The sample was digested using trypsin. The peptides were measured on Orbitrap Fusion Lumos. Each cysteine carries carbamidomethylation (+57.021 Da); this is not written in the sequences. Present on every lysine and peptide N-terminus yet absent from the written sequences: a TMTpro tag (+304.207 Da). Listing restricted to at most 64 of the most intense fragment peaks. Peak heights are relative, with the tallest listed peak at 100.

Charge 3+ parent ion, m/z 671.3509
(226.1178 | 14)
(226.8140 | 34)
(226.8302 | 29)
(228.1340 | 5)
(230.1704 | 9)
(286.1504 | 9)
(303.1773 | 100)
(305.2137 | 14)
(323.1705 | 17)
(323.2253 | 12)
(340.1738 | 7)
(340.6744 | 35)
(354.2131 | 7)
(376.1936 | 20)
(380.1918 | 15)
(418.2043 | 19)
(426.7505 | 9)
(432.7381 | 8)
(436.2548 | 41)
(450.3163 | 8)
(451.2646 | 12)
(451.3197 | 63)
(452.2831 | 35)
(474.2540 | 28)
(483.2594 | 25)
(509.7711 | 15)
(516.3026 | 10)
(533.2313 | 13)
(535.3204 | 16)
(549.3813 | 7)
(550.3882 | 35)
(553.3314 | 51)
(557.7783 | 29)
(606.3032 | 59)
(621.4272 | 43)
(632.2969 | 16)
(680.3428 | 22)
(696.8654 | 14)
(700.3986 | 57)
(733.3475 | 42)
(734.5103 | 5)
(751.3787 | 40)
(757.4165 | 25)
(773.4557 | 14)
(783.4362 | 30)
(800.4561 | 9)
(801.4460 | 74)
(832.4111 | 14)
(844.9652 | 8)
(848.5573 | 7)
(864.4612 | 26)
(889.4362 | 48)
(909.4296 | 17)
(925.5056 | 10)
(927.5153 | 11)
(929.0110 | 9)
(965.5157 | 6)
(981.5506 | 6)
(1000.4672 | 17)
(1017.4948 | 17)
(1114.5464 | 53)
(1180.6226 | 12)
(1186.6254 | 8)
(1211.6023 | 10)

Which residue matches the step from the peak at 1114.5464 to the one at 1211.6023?
Measured gap 97.0559 versus residue mass 97.0528: a match to proline (P).

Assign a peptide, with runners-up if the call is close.
FTFTPPQGVTVDDQR
Certainty: 0.99
Runners-up: none found

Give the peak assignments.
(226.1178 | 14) [internal-PQ]
(226.8140 | 34) [?]
(226.8302 | 29) [?]
(228.1340 | 5) [?]
(230.1704 | 9) [?]
(286.1504 | 9) [y2-NH3]
(303.1773 | 100) [y2]
(305.2137 | 14) [intact tag]
(323.1705 | 17) [internal-PPQ]
(323.2253 | 12) [?]
(340.1738 | 7) [?]
(340.6744 | 35) [?]
(354.2131 | 7) [?]
(376.1936 | 20) [?]
(380.1918 | 15) [internal-PPQG]
(418.2043 | 19) [y3]
(426.7505 | 9) [?]
(432.7381 | 8) [?]
(436.2548 | 41) [?]
(450.3163 | 8) [?]
(451.2646 | 12) [?]
(451.3197 | 63) [?]
(452.2831 | 35) [b1]
(474.2540 | 28) [?]
(483.2594 | 25) [internal-PQGVT]
(509.7711 | 15) [?]
(516.3026 | 10) [?]
(533.2313 | 13) [y4]
(535.3204 | 16) [b2-H2O]
(549.3813 | 7) [?]
(550.3882 | 35) [?]
(553.3314 | 51) [b2]
(557.7783 | 29) [y10^2+]
(606.3032 | 59) [y11^2+]
(621.4272 | 43) [?]
(632.2969 | 16) [y5]
(680.3428 | 22) [?]
(696.8654 | 14) [?]
(700.3986 | 57) [b3]
(733.3475 | 42) [y6]
(734.5103 | 5) [?]
(751.3787 | 40) [?]
(757.4165 | 25) [?]
(773.4557 | 14) [a4]
(783.4362 | 30) [b4-H2O]
(800.4561 | 9) [?]
(801.4460 | 74) [b4]
(832.4111 | 14) [y7]
(844.9652 | 8) [?]
(848.5573 | 7) [?]
(864.4612 | 26) [?]
(889.4362 | 48) [y8]
(909.4296 | 17) [?]
(925.5056 | 10) [?]
(927.5153 | 11) [?]
(929.0110 | 9) [?]
(965.5157 | 6) [?]
(981.5506 | 6) [?]
(1000.4672 | 17) [y9-NH3]
(1017.4948 | 17) [y9]
(1114.5464 | 53) [y10]
(1180.6226 | 12) [b8]
(1186.6254 | 8) [?]
(1211.6023 | 10) [y11]
Probably mixed in: MPM[Oxidation]AITAENLAVK, 3+, precursor 671.72. Ions: y1 451.3197, y2 550.3882, y3 621.4272, b3 680.3428, y4 734.5103, b4 751.3787, y5 848.5573, b5 864.4612, b6 965.5157